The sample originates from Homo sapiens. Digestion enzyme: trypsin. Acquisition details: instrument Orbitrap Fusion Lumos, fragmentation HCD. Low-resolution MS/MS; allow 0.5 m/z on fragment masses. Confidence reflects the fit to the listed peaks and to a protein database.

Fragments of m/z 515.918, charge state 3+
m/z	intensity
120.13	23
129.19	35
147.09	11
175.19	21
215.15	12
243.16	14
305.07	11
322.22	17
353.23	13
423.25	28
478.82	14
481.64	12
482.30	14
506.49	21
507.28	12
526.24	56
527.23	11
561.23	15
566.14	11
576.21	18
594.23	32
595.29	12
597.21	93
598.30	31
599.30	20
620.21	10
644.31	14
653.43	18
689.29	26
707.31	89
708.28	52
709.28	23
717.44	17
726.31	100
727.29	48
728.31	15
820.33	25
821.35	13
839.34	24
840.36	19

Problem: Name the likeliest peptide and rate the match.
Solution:
* KCSTSSLLEACTFR: near certain, 99%

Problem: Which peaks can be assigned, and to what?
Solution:
- 120.13: imm(F)
- 175.19: y1
- 215.15: b2-NH3
- 322.22: y2
- 423.25: y3
- 526.24: y4
- 527.23: y4 isotope
- 576.21: b6-H2O
- 594.23: b6
- 595.29: b6 isotope
- 597.21: y5
- 598.30: y5 isotope
- 689.29: b7-H2O
- 707.31: b7
- 708.28: b7 isotope
- 726.31: y6
- 727.29: y6 isotope
- 820.33: b8
- 821.35: b8 isotope
- 839.34: y7

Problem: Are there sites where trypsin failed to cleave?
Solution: Missed after K1; count 1.